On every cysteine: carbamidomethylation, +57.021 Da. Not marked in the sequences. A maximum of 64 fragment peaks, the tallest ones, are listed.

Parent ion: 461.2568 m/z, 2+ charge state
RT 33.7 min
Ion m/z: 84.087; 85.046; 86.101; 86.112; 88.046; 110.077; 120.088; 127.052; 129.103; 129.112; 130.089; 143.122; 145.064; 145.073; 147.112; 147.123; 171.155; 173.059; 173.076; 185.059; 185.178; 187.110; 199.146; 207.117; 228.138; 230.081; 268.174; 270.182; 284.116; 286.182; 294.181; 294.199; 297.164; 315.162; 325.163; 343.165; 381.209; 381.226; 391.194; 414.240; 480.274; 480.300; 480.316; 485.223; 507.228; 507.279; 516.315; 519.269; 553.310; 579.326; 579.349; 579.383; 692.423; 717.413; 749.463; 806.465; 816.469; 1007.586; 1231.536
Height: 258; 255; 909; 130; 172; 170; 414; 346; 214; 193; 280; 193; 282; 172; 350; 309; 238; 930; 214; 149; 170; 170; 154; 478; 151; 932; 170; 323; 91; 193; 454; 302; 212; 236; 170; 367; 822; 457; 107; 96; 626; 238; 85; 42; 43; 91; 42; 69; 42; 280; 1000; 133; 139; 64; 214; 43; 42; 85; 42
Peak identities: y1 147.112; y2 294.181; y3 381.209; y4 480.274; y5 579.349; y6 692.423; y7 749.463; y8 806.465; b2 173.059; b3 230.081; b4 343.165; y1-H2O 129.103; y1-NH3 130.089; b4-H2O 325.163; a2 145.064; a4 315.162; int VS 187.110; int VV 199.146; int GGL 228.138; int GLV 270.182
Call: DGGLVVSFK, almost certain, 99%
Elemental formula: C42H68N10O13
Mass error: +2.5 ppm
Backbone bonds with an ion: 8 of 8
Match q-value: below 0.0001
Precursor neutral mass: 920.499 Da
Residues the ladder does not order: none

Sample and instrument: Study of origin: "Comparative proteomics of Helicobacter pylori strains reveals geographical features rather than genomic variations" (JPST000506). Conditions of this sample: organism: Helicobacter pylori. The peptides come from proteins digested with trypsin.